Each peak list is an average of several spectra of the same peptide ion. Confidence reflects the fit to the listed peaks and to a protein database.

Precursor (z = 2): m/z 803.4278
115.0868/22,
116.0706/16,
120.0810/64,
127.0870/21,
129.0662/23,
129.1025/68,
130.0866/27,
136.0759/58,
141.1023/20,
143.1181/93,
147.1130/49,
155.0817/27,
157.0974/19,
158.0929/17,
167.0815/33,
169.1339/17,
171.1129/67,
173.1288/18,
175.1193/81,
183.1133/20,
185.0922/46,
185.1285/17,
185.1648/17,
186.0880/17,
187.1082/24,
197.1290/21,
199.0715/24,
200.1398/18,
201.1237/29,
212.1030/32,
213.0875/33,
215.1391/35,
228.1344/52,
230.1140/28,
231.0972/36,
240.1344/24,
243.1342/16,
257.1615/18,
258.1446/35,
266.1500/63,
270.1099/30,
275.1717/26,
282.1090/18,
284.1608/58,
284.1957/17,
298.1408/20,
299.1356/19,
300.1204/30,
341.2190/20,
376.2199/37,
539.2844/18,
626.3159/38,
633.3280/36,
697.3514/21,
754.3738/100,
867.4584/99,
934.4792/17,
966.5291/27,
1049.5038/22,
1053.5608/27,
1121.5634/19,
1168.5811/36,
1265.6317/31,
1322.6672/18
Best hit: GILGPN(deam)SVLGASYTQK (99%)
Calculated monoisotopic mass: 1604.8410 Da
Intensity explained: 60%
What each peak is:
internal GP-CO	127.0870
internal GA	129.0662
y1-H2O	129.1025
y1-NH3	130.0866
immonium Y	136.0759
a2	143.1181
y1	147.1130
internal GP	155.0817
b2	171.1129
internal PN(deam)-CO	185.0922
internal SV	187.1082
internal TQ-H2O	212.1030
internal PN(deam)	213.0875
internal TQ	230.1140
y2-H2O	257.1615
y2-NH3	258.1446
internal GPN(deam)	270.1099
y2	275.1717
internal PN(deam)S-H2O	282.1090
b3	284.1957
internal PN(deam)S	300.1204
b4	341.2190
y3	376.2199
y4	539.2844
y5	626.3159
y12++	633.3280
y6	697.3514
y7	754.3738
y8	867.4584
y9	966.5291
y10	1053.5608
y11	1168.5811
y12	1265.6317
y13	1322.6672

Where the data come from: Biological source: Escherichia coli. Fragmentation was done with HCD.